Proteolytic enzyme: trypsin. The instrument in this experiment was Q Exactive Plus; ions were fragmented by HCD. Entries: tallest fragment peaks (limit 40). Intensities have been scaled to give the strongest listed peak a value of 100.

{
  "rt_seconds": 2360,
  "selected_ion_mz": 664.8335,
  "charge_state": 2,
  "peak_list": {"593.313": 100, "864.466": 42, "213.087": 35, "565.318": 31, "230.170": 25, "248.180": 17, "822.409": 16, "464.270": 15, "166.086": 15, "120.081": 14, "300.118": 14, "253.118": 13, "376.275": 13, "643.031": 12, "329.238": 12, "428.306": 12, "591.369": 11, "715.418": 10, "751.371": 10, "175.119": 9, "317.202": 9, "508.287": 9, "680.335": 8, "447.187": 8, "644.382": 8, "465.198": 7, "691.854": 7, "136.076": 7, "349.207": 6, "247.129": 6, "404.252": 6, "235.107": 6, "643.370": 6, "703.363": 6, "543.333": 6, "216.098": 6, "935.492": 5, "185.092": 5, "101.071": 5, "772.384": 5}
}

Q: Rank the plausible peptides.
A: [+229.1629]-VVYTGDPDSF
Conf.: 99%

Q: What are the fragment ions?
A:
imm. F	120.081
imm. Y	136.076
y1	166.086
tag ion	230.170
y2-H2O	235.107
y2	253.118
int. PDS	300.118
b1	329.238
b2	428.306
y4-H2O	447.187
y4	465.198
b3	591.369
b6	864.466